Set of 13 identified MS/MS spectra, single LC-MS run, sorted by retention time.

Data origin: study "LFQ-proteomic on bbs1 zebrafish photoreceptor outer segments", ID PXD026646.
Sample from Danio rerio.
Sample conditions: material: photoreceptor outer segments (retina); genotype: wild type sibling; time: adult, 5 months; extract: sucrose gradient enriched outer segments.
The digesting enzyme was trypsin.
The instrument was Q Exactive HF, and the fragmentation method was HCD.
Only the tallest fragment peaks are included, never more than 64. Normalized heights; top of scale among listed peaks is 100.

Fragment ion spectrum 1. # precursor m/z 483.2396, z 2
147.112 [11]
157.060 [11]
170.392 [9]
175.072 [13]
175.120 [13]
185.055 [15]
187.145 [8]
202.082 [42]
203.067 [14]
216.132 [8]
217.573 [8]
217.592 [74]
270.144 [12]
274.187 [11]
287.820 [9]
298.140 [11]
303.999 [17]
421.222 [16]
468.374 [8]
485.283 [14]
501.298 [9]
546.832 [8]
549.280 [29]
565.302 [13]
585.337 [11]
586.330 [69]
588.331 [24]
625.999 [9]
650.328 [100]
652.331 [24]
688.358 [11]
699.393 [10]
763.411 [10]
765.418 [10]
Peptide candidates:
1. DSITQM[Oxidation]VR | high
Modifications: oxidation on M6
Chemical formula: C38H68N12O15S
Neutral mass: 964.465 Da
Order taken from the database: D1-S2
Peaks accounted for: a2 175.072, y1 175.120, b2-H2O 185.055, b2 203.067, y2 274.187, b3-H2O 298.140, y3 421.222, y4-CH4SO 485.283, y4 549.280, y5-CH4SO 586.330, y5 650.328, y6 763.411

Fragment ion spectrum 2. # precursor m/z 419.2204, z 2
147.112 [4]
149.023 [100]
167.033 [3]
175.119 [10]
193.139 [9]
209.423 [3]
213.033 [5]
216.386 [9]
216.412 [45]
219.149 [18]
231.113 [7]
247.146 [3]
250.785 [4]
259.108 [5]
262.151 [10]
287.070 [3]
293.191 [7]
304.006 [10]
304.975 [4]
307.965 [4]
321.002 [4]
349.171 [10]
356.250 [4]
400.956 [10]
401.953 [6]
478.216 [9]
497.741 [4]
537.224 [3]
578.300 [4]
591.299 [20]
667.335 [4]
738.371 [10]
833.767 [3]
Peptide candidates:
1. VFIESDK | high
Modifications: none
Chemical formula: C38H60N8O13
Neutral mass: 836.426 Da
Order taken from the database: S5-D6
Peaks accounted for: y1 147.112, a2 219.149, b2 247.146, y3 349.171, y4 478.216, y5 591.299, y6 738.371

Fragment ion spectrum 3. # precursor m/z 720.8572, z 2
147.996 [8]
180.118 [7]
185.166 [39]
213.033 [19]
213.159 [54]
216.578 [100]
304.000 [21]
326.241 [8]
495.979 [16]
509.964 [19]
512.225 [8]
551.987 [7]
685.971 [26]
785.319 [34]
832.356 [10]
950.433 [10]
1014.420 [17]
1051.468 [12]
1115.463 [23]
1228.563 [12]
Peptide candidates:
1. VLLTTQGTDM[Oxidation]M[Oxidation]AK | fairly high
Modifications: oxidation on M10 and oxidation on M11
Chemical formula: C59H105N15O22S2
Neutral mass: 1439.700 Da
Order taken from the database: V1-L2, T5-Q6, G7-D9, M10-K13
Peaks accounted for: a2 185.166, b2 213.159, b3 326.241, y4 512.225, y7 785.319, y9 1014.420, y10-CH4SO 1051.468, y10 1115.463, y11 1228.563

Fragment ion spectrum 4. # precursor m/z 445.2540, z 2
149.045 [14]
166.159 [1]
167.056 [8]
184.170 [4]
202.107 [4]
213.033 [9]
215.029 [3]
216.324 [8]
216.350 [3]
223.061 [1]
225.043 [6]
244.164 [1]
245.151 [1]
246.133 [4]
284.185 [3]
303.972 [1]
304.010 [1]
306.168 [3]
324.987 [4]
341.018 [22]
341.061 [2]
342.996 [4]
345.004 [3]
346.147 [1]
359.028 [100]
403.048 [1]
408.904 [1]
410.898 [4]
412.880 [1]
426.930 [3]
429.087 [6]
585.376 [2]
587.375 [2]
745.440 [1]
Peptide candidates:
1. GSSAVEVLK | fairly high
Modifications: none
Chemical formula: C38H68N10O14
Neutral mass: 888.493 Da
Order taken from the database: G1-S2, S3-A4, V5-K9
Peaks accounted for: y5 587.375, y7 745.440

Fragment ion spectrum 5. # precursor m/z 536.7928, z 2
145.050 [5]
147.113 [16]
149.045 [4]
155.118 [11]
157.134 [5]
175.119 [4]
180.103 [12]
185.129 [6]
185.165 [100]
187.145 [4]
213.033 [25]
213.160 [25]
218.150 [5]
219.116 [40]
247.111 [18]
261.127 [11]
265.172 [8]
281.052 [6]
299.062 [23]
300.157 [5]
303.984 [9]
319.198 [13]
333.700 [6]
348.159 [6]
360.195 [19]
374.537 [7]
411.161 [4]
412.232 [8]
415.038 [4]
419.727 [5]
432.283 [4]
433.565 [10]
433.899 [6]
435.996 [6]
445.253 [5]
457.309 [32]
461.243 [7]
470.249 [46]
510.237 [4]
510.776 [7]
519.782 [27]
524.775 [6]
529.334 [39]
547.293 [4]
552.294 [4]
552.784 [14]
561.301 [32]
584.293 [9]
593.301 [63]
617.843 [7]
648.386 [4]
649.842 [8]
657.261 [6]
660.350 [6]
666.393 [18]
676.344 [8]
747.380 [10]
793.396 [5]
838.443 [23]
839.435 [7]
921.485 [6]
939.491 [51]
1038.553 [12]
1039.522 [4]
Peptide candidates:
1. GELIHVYNK | fairly high
Modifications: none
Chemical formula: C49H77N13O14
Neutral mass: 1071.571 Da
Order taken from the database: G1-L3, H5-N8
Peaks accounted for: y1 147.113, b3 300.157, y5 660.350

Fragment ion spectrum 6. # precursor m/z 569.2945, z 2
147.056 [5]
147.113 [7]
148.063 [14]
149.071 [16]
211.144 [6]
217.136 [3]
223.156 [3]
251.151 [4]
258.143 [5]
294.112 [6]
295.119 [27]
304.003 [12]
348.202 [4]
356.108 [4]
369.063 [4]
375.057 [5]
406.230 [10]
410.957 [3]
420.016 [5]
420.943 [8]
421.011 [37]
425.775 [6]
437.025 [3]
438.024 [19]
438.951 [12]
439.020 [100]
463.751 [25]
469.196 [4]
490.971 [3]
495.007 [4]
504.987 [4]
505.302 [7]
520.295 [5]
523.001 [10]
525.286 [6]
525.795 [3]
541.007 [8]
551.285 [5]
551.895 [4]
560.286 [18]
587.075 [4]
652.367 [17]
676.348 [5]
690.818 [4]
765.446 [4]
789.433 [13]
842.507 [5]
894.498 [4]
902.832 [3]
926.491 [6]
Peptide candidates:
1. QDELFVGTTK | fairly high
Modifications: none
Chemical formula: C50H80N12O18
Neutral mass: 1136.574 Da
Order taken from the database: Q1-D2, G7-T9
Peaks accounted for: y1 147.113, b3-NH3 356.108, y4 406.230, b4-NH3 469.196, y5 505.302, p-H2O^2+ 560.286, y6 652.367, y7 765.446, y8 894.498

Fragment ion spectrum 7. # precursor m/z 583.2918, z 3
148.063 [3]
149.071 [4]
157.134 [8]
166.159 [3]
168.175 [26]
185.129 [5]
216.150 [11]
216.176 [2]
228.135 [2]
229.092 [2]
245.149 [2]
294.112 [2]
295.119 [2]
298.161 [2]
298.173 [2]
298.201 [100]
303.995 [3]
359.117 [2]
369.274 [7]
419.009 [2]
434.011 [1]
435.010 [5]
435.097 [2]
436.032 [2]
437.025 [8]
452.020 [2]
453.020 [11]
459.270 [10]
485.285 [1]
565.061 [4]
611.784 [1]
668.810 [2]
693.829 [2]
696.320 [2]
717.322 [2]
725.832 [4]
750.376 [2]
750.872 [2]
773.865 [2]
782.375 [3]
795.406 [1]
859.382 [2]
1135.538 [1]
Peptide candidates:
1. ALLNNSYLYHM[Oxidation]AHGK | fairly high
Modifications: oxidation on M11
Chemical formula: C78H118N22O22S
Neutral mass: 1746.854 Da
Order taken from the database: A1-L2, Y7-L8, H10-M11, A12-K15
Peaks accounted for: a2 157.134, b2 185.129, y10^2+ 611.784, b11^2+ 668.810, y12-CH4SO^2+ 693.829, y6 696.320, y12-NH3^2+ 717.322, y12^2+ 725.832, y13-CH4SO^2+ 750.376, y13-CH4SO^2+ M+1 750.872, y13-NH3^2+ 773.865, y13^2+ 782.375, y7 859.382, y9 1135.538

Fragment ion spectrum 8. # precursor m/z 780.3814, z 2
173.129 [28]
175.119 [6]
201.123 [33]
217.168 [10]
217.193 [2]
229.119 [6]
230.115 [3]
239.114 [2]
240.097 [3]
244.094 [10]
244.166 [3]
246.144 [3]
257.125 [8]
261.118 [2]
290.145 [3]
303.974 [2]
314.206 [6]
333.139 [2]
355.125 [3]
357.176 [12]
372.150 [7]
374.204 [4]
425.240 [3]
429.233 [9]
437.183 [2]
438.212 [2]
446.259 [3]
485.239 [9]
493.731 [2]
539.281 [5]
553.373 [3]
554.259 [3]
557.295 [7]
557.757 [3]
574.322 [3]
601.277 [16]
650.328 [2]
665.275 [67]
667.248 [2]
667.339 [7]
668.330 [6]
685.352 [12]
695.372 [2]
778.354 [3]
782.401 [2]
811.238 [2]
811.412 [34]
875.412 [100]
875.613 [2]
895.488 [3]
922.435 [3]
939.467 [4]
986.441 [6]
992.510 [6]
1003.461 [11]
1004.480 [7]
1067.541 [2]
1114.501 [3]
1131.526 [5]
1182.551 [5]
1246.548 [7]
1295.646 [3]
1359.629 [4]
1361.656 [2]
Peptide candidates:
1. TVLDQQPIPMM[Oxidation]DR | fairly high
2. TVLDQQPIPM[Oxidation]MDR | very low
Localization is not certain.
Modifications: oxidation on M11
Chemical formula: C65H110N18O22S2
Neutral mass: 1558.748 Da
Order taken from the database: T1-V2, P9-M10
Peaks accounted for, taking the likeliest candidate: a2 173.129, y1 175.119, b2 201.123, int LD 229.119, int DQ 244.094, int QQ 257.125, y2 290.145, b3 314.206, int LDQ 357.176, int DQQ 372.150, b4 429.233, y3 437.183, y7^2+ 438.212, y8-NH3^2+ 493.731, b5-H2O 539.281, b5 557.295, y9-NH3^2+ 557.757, y5-CH4SO 601.277, y5 665.275, b6-H2O 667.339, b6-NH3 668.330, b6 685.352, y6 778.354, b7 782.401, y7-CH4SO 811.412, y7 875.412, b8 895.488, y8-CH4SO 939.467, y8-NH3 986.441, y8 1003.461, y9-NH3 1114.501, y9 1131.526, y10-CH4SO 1182.551, y10 1246.548, y11-CH4SO 1295.646, y11 1359.629

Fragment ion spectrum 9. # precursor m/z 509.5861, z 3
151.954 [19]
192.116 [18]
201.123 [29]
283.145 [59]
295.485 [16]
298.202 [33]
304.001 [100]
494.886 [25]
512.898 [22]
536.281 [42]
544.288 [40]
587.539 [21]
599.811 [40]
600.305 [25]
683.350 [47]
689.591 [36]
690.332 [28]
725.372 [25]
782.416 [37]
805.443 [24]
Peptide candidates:
1. FYEPAHVFPYTR | fairly high
Modifications: none
Chemical formula: C75H99N17O18
Neutral mass: 1525.736 Da
Order taken from the database: Y2-E3, P4-H6, P9-R12
Peaks accounted for: a2 283.145, y4 536.281, y9^2+ 544.288, y5 683.350, y11^2+ 690.332, y6 782.416

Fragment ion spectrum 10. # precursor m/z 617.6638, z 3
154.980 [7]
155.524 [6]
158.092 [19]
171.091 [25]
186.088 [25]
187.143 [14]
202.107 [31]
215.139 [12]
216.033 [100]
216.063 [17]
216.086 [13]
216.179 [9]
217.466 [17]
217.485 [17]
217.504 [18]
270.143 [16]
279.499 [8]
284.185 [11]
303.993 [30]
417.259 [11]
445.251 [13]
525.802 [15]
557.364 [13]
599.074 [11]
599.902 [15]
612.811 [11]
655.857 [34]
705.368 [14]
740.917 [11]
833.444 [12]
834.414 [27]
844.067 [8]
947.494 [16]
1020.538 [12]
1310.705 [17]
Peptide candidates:
1. NAGQGIPYHNEIPISLK | fairly high
Modifications: none
Chemical formula: C83H131N23O25
Neutral mass: 1849.970 Da
Order taken from the database: N1-A2, G3-Q4, G5-I6, P7-Y8, H9-I12, P13-K17
Peaks accounted for: a2 158.092, b2 186.088, y9^2+ 525.802, y5 557.364, y11^2+ 655.857, y13^2+ 740.917, y15^2+ 833.444, y11 1310.705

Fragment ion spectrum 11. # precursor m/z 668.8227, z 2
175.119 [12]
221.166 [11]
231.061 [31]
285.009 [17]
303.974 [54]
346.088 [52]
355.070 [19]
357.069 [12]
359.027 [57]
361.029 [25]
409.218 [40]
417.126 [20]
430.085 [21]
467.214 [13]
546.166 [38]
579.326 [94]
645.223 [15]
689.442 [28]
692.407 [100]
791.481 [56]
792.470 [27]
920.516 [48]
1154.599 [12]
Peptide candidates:
1. DDDAEVLGISFR | high
Modifications: none
Chemical formula: C57H89N15O22
Neutral mass: 1335.631 Da
Order taken from the database: G8-I9, S10-F11
Peaks accounted for: y1 175.119, b2 231.061, b3 346.088, y3 409.218, b4 417.126, b5 546.166, y5 579.326, y6 692.407, y7 791.481, y8 920.516

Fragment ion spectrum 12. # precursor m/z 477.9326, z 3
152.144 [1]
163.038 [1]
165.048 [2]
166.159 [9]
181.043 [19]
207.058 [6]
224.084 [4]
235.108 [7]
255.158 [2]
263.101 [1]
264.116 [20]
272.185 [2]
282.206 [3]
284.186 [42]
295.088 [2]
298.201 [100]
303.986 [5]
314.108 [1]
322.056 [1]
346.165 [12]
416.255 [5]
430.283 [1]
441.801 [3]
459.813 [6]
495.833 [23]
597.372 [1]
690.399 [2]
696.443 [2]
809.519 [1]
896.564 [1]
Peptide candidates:
1. DFVSSSLVTVLHK | fairly high
Modifications: none
Chemical formula: C65H106N16O20
Neutral mass: 1430.776 Da
Order taken from the database: D1-F2, V3-S5, T9-K13
Peaks accounted for: a2 235.108, b2 263.101, y5 597.372, y6 696.443, y7 809.519, y8 896.564

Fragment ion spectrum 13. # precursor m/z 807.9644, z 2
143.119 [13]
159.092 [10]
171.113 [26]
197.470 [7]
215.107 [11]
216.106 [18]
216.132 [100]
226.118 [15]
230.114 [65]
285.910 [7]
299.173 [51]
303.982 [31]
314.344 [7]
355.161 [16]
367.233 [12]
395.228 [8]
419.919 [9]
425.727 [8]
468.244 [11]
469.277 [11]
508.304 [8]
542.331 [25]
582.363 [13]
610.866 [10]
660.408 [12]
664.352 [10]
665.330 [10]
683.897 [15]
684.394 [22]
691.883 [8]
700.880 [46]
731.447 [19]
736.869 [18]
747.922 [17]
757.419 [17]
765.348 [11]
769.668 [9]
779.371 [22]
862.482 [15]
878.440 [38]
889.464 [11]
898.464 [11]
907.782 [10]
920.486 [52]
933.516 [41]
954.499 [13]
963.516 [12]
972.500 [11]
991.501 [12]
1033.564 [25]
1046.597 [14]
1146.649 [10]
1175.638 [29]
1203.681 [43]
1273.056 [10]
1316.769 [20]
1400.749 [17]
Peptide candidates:
1. GLQLGLLYNTPNALK | high
Modifications: none
Chemical formula: C74H123N19O21
Neutral mass: 1613.914 Da
Order taken from the database: G1-L2, N9-T10, P11-K15
Peaks accounted for: a2 143.119, b2 171.113, b3 299.173, b4-NH3 395.228, b5 469.277, y5 542.331, b6 582.363, y7 757.419, y8 920.486, y9 1033.564, y10 1146.649, y11 1203.681, y12 1316.769